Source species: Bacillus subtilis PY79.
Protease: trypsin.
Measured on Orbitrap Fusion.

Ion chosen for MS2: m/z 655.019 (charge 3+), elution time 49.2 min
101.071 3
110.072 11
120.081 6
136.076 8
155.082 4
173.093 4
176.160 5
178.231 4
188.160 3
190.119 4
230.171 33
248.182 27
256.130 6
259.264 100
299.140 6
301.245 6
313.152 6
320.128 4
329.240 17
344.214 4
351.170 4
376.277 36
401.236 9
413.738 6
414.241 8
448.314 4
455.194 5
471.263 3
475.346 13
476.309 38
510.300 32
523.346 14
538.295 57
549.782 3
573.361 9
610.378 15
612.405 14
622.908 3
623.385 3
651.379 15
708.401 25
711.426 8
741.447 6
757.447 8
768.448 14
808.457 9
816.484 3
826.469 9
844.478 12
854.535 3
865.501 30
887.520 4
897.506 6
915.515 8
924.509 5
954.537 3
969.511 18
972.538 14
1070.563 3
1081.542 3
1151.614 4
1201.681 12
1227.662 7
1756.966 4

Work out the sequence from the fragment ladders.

A neutral mass of 1962.035 Da follows from the precursor at m/z 655.019 with charge 3+.

In the y series, reading runs from the C-terminus and begins at water plus a proton (19.018):
y1 376.277: +357.259 = K(+229.16)
y2 523.346: +147.069 = F
y3 610.378: +87.032 = S
y4 711.426: +101.048 = T
y5 768.448: +57.022 = G
y6 865.501: +97.053 = P
From the final y ion to the full peptide (MH+): 1097.54 = residues not identified by this step

For the b series, read from the N-terminus and start from a proton (1.007):
b1 344.214: +343.207 = N with the terminal +229.16
b2 401.236: +57.022 = G
b3 538.295: +137.059 = H
b4 651.379: +113.084 = L/I
b5 708.401: +57.022 = G
b7 969.511: +261.110 = a gap that may be F + N (this step gives no order)

From b 969.511, y 865.501 and the neutral mass: 129.04 = E

Result: (tmt)-NGHLG(261.110 Da)EPGTSFK(tmt), incomplete where a mass is shown. I and L are not distinguished.

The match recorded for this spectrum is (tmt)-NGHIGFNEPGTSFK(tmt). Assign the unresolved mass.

FN accounts for the 261.110 gap (calc. 261.111).
Total: 1962.037 Da calculated, 1962.035 Da from the precursor.

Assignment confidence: 0.99
Ion assignments: 110.072 -> immonium H; 120.081 -> immonium F; 230.171 -> whole tag; 256.130 -> internal PGT; 344.214 -> b1; 376.277 -> y1; 401.236 -> b2; 510.300 -> a3; 523.346 -> y2; 538.295 -> b3; 549.782 -> b8^2; 610.378 -> y3; 623.385 -> a4; 651.379 -> b4; 708.401 -> b5; 711.426 -> y4; 768.448 -> y5; 865.501 -> y6; 969.511 -> b7